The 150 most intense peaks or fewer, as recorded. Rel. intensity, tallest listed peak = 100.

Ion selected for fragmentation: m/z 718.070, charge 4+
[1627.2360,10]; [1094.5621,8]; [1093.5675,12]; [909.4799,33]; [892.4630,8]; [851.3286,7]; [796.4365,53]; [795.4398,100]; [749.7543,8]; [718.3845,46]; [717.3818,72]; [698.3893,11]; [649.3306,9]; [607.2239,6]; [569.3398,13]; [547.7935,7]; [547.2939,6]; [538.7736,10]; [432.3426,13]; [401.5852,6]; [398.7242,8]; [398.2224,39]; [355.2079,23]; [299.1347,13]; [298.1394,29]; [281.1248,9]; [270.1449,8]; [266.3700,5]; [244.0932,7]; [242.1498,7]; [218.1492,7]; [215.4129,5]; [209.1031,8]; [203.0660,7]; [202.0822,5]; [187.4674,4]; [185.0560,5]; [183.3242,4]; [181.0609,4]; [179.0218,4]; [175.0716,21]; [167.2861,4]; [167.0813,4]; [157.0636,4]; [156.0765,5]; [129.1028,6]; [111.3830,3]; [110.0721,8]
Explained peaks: 110.0721 -> H immonium, 129.1028 -> y1-H2O, 175.0716 -> a2, 185.0560 -> b2-H2O, 202.0822 -> internal SN, 203.0660 -> b2, 209.1031 -> internal HA, 218.1492 -> y2, 242.1498 -> internal LQ, 244.0932 -> internal QD, 281.1248 -> internal SNP-H2O, 298.1394 -> b3-H2O, 299.1347 -> internal SNP, 355.2079 -> y3, 398.2224 -> y7²⁺, 398.7242 -> y7²⁺ 13C, 538.7736 -> y10-NH3²⁺, 547.2939 -> y10²⁺, 547.7935 -> y10²⁺ 13C, 569.3398 -> y5, 649.3306 -> internal PETLHA, 698.3893 -> y6, 795.4398 -> y7, 796.4365 -> y7 13C, 892.4630 -> y8-NH3, 909.4799 -> y8, 1093.5675 -> y10, 1094.5621 -> y10 13C
Peptide candidates:
  DSLQDESQGSHSESSSNPSNPETLHAK via the M+1 peak (confidence 90%)
PTMs: none
Calculated monoisotopic mass: 2867.2442 Da
Explained intensity: 68%
Source protein: Aprataxin and PNK-like factor (APLF, Q8IW19)
Protein's organism: Homo sapiens
Residues the ladder does not order: D1-S2, L3-N17, P18-S19, T23-L24, A26-K27

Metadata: Sample from Homo sapiens. Fragmentation was carried out by HCD.